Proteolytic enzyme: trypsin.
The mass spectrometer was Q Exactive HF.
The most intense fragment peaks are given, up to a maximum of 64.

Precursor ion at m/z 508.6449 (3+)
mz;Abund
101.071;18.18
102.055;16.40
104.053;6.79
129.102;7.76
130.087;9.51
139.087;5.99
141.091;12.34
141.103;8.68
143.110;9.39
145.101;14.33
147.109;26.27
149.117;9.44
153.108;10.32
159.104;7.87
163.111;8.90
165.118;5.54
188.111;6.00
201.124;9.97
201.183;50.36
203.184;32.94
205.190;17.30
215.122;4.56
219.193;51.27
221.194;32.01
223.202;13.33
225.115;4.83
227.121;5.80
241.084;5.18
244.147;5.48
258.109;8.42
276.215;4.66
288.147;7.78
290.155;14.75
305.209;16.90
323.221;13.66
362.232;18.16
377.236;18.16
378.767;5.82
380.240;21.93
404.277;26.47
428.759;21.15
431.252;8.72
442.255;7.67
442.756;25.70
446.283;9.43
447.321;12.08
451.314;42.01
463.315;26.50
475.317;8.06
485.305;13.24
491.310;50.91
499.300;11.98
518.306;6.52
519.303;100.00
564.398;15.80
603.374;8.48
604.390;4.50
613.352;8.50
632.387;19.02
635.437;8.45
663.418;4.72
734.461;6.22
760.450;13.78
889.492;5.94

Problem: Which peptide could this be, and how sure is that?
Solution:
#1 [iTRAQ8plex]-VDIQEALK[iTRAQ8plex] - 0.99

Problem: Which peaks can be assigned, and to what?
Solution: 451.31 (y1); 564.40 (y2); 635.44 (y3); 404.28 (b1); 519.30 (b2); 632.39 (b3); 760.45 (b4); 889.49 (b5); 491.31 (a2); 604.39 (a3); 101.07 (immonium Q); 102.06 (immonium E); 305.21 (whole tag)

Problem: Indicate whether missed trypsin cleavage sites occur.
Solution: No.

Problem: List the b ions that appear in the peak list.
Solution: b1, b2, b3, b4 and b5.